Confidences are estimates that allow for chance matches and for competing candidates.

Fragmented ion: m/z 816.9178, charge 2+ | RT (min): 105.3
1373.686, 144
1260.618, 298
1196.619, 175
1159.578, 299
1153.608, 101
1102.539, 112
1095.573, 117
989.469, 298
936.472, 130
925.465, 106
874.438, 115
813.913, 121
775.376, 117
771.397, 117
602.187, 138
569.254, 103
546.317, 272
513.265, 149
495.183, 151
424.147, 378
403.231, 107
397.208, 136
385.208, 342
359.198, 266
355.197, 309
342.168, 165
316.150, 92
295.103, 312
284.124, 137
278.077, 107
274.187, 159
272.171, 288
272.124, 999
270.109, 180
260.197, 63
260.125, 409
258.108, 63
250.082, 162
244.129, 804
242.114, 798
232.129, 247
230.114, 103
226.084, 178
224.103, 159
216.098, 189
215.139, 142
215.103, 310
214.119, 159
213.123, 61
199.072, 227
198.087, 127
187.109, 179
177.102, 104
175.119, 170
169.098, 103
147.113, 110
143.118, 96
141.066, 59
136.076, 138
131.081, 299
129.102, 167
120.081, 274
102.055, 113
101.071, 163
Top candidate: (+57.02)-TTLTGLDVQDM(+15.99)LPR
Probability correct: 70%
Competing matches: none of these [30%]
Measured neutral mass: 1631.821 Da
Peaks accounted for: 101.07 imm(Q); 131.08 a1; 175.12 y1; 232.13 a2; 242.11 b2-H2O; 260.13 b2; 272.17 y2; 355.20 b3-H2O; 385.21 internal GLDV; 513.27 b5-H2O; 775.38 y6; 874.44 y7; 925.47 y8-CH4SO; 989.47 y8; 1095.57 y10-CH4SO; 1102.54 y9; 1159.58 y10; 1196.62 y11-CH4SO; 1260.62 y11; 1373.69 y12

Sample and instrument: Biological source: Homo sapiens. The sample: material: skin stratum corneum (tape strip); clinical group: normal skin. Protease: trypsin. Data were collected with HCD fragmentation on Q Exactive.